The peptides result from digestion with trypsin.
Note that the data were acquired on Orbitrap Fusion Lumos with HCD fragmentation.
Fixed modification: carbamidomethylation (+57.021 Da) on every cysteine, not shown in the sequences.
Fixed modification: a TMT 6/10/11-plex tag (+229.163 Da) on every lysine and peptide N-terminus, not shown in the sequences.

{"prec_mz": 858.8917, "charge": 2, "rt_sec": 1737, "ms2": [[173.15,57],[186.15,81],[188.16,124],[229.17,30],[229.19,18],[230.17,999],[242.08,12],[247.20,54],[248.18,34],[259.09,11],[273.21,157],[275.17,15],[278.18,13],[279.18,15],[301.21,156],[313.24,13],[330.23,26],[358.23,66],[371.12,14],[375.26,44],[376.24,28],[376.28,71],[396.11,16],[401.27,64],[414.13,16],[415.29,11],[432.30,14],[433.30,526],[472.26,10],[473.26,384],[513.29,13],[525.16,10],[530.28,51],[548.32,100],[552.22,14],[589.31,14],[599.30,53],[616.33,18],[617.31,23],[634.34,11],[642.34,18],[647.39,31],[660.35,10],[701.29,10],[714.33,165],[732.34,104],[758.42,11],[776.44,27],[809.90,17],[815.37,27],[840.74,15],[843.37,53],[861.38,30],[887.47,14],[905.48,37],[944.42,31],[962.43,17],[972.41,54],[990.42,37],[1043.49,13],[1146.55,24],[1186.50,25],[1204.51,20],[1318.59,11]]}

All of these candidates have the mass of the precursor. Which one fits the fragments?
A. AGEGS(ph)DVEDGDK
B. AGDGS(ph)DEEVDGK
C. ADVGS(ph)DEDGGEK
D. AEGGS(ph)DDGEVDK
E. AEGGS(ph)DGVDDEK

B; AGDGS(ph)DEEVDGK. Series b and y, matched ions: 4 for A, 10 for B, 2 for C, 3 for D and 2 for E.

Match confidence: 99%
Identified fragments:
m/z 230.17: cleaved tag
m/z 259.09: EE internal
m/z 273.21: a1
m/z 301.21: b1
m/z 330.23: a2
m/z 358.23: b2
m/z 376.28: y1
m/z 415.29: y2-H2O
m/z 433.30: y2
m/z 473.26: b3
m/z 530.28: b4
m/z 548.32: y3
m/z 599.30: b5-H3PO4
m/z 647.39: y4
m/z 714.33: b6-H3PO4
m/z 758.42: y5-H2O
m/z 776.44: y5
m/z 809.90: prec-H3PO4++
m/z 843.37: b7-H3PO4
m/z 887.47: y6-H2O
m/z 905.48: y6
m/z 972.41: b8-H3PO4
m/z 1146.55: y9-H3PO4
m/z 1186.50: b10-H3PO4
m/z 1318.59: y11-H3PO4